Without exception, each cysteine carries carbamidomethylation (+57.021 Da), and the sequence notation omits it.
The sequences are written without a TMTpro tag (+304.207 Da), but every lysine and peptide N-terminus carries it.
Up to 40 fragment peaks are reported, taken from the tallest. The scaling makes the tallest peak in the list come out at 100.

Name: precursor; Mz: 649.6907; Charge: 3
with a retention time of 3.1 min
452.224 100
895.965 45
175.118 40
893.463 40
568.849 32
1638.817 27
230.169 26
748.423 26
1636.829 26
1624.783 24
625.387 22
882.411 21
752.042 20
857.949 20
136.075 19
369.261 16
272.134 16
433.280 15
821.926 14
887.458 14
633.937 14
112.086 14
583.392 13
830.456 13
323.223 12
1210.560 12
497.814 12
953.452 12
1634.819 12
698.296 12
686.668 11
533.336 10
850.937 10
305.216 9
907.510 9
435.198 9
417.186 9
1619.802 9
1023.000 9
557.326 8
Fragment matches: y1+ +R 175.12 | y3+ +YN 452.22 | y5+ +MD 698.30 | y7+ +AI 882.41 | y8+ +A 953.45 | y10+ +QE 1210.56 | b1++ +K 369.26 | b3++ +QE 497.81 | b4++ +A 533.34 | b5++ +A 568.85 | b6++ +I 625.39 | b8++ +MD 748.42 | y2-NH3+ 272.13 | y3-NH3+ 435.20 | R-NH3 immonium 112.09 | Y immonium 136.08 | cleaved tag 305.22
Matches: {"KQEAAIMDYNR": "confident"}
Mods: only the fixed ones; Molecular formula: C72[13C]14H141N19[15N]4O25S; Calculated monoisotopic mass: 1946.0541 Da; Explained intensity: 49%; From protein: Laminin subunit gamma-1 (LAMC1, P11047); Taxon: Homo sapiens; Precursor neutral mass: 1946.050 Da

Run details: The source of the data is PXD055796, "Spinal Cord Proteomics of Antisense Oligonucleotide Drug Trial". organism=Homo sapiens. The sample: run type: fraction series; material: spinal cord tissue; extract: high-pH reversed-phase peptide fraction; fraction: 87. Protease for the digest: trypsin. The instrument in this experiment was Orbitrap Astral; ions were fragmented by HCD.